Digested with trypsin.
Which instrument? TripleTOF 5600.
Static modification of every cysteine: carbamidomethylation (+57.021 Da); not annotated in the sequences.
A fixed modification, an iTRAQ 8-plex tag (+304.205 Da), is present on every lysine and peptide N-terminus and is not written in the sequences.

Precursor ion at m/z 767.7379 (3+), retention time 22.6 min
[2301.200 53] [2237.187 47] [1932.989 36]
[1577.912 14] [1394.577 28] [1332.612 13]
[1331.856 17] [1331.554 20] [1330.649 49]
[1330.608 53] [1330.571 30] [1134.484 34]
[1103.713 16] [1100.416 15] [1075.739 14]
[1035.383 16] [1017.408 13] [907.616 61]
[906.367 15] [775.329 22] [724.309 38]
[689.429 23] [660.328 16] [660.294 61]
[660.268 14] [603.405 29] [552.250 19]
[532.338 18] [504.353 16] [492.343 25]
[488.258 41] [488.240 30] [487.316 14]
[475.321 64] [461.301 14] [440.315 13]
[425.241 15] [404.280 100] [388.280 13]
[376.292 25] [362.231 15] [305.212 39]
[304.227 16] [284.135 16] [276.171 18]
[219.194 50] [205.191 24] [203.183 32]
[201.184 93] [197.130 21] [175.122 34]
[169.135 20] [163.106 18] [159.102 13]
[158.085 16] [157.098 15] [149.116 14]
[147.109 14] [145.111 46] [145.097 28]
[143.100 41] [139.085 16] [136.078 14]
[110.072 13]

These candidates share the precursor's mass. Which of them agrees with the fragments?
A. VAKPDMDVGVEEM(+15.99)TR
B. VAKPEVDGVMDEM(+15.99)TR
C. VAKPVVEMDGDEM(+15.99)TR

C. Count the b and y ions that match: 7 for A, 7 for B and 9 for C.

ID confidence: secure, 99%
Peak labels: [(175.12, "y1"), (276.17, "y2"), (305.21, "whole tag"), (376.29, "a1"), (404.28, "b1"), (425.24, "int PVVE"), (475.32, "b2"), (552.25, "y4"), (660.29, "y6-CH4SO"), (775.33, "y7-CH4SO"), (906.37, "y8-CH4SO"), (907.62, "b3"), (1134.48, "y10-CH4SO"), (1330.61, "y12-CH4SO"), (1331.86, "b7"), (1394.58, "y12"), (1577.91, "b9"), (2301.20, "precursor")]